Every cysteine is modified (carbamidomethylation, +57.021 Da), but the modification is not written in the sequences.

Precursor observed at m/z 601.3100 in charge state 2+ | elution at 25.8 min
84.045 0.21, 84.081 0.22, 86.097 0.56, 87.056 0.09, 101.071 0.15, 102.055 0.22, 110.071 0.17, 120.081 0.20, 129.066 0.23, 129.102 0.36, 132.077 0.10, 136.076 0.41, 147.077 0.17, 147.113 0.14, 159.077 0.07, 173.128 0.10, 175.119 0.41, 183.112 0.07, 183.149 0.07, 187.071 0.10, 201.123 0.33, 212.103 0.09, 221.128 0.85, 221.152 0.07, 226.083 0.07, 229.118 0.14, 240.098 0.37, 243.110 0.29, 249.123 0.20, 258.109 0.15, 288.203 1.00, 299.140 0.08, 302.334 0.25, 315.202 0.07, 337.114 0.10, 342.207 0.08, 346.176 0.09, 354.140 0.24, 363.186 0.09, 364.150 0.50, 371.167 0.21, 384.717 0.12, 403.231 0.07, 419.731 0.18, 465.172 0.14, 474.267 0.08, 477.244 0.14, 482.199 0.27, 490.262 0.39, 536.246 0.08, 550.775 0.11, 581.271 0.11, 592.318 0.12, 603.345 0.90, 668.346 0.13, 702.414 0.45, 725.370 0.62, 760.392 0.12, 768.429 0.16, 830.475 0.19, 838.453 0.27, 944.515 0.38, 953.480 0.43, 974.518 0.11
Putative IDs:
- EQNQVISDLR 0.99
Modified residues: none; Theoretical neutral mass: 1200.6099 Da; Matched intensity: 43%; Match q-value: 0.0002; Measured neutral mass: 1200.605 Da; Residues whose order the peaks leave open: E1-Q2
Peak labels:
175.119 → y1
288.203 → y2
403.231 → y3
490.262 → y4
603.345 → y5
702.414 → y6
830.475 → y7
944.515 → y8
258.109 → b2
240.098 → b2-H2O
354.140 → b3-H2O
482.199 → b4-H2O
581.271 → b5-H2O
102.055 → a1
371.167 → int. QNQ
84.045 → E-H2O immonium
86.097 → L/I immonium
87.056 → N immonium
101.071 → Q immonium

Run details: Sample origin: Giardia duodenalis assemblage B. Recorded for this sample: strain: WBC6; material: trophozoites; genotype: wild type (untransfected); medium: modified TYI-S-33. Digest: trypsin. The peptide ions were fragmented by HCD; the mass spectrometer was Q Exactive HF.